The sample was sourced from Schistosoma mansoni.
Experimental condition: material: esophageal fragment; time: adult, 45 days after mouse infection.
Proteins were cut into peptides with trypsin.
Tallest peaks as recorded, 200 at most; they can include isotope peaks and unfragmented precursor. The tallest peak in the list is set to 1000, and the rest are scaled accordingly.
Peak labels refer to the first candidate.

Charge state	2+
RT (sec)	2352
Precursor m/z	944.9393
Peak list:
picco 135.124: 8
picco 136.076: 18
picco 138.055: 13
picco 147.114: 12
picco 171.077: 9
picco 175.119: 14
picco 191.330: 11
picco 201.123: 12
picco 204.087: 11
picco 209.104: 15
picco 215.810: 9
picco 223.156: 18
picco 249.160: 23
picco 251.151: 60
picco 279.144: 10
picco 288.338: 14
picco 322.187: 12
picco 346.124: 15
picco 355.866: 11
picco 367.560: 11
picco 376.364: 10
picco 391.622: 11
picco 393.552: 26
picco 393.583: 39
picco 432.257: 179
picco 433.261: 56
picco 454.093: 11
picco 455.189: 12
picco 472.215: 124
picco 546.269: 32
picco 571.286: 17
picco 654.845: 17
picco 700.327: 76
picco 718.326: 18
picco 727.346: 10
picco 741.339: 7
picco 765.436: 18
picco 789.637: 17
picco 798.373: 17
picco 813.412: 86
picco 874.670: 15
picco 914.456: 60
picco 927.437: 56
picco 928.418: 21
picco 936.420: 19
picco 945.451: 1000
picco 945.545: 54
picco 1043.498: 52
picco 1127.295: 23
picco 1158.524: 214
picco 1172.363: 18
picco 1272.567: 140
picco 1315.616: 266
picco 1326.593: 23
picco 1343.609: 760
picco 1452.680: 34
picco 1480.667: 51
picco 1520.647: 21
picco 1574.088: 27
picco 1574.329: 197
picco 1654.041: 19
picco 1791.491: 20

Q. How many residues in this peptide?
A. Its length is 16 residues.

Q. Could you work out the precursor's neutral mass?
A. 1887.864 Da [(m/z − 1.00728) × 2].

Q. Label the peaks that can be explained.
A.
546.269 → y4
472.215 → b4
571.286 → b5
700.327 → b6
813.412 → b7
914.456 → b8
1043.498 → b9
1158.524 → b10
1272.567 → b11
1343.609 → b12
1480.667 → b13
455.189 → b4-NH3
1326.593 → b12-NH3
1315.616 → a12
1452.680 → a13
936.420 → prec-NH3 2+
209.104 → int AH
223.156 → int HL-CO
251.151 → int HL
322.187 → int AHL
346.124 → int TED
136.076 → imm Y

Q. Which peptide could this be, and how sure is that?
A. RAEDVELTEDNAHLYN (very high, 99%)